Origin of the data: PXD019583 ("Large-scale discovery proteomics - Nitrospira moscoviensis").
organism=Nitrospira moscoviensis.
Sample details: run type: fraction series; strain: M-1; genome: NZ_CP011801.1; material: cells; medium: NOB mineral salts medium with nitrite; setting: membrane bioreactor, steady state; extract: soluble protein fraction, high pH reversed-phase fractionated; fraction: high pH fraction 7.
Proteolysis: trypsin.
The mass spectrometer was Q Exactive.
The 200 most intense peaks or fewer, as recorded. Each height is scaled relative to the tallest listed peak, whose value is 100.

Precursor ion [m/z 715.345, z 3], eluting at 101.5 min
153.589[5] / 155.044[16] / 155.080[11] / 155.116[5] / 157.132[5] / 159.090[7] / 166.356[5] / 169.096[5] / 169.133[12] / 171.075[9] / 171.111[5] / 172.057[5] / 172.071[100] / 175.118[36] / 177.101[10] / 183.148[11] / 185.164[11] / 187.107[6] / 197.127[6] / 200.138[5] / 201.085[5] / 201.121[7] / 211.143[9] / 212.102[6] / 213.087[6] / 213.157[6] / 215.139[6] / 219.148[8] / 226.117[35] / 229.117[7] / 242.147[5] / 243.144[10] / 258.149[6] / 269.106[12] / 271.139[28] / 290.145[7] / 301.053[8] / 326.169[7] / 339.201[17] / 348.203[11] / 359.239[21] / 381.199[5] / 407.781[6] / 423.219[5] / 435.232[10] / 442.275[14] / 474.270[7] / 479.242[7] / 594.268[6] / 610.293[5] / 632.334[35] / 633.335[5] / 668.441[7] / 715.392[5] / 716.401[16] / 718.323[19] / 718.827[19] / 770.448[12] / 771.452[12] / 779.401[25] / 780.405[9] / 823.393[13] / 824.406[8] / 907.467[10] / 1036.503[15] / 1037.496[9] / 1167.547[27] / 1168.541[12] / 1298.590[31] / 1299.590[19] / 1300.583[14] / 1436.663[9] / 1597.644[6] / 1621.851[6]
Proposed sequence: GNVIDPLHMMEQFGTDALR [very strong, 99%]
Mods: none
Formula: C92H146N26O29S2
Monoisotopic mass: 2143.0190 Da
Bond coverage: 13 of 18
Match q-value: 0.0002
Taxon: Nitrospira moscoviensis
Neutral mass: 2143.013 Da
Order not fixed by the main ion series: G1-N2, I4-D5, P6-L7, G14-T15, A17-L18
Annotation: y1 at 175.12, y3 at 359.24, y4 at 474.27, y6 at 632.33, y7 at 779.40, y8 at 907.47, y9 at 1036.50, y10 at 1167.55, y11 at 1298.59, y12(2+) at 718.32, y14(2+) at 823.39, b2 at 172.07, b3 at 271.14, y7-H2O(2+) at 381.20, b2-NH3 at 155.04, a3 at 243.14, PL-CO internal at 183.15, VI-CO internal at 185.16, ID-CO internal at 201.12, PL internal at 211.14, DP internal at 213.09, VI internal at 213.16, ID internal at 229.12, HM internal at 269.11, IDP internal at 326.17, PLH internal at 348.20, PLHM internal at 479.24, y6 13C at 633.34, y12(2+) 13C at 718.83, y7 13C at 780.41, y10 13C at 1168.54, y11 13C at 1299.59, y11 13C2 at 1300.58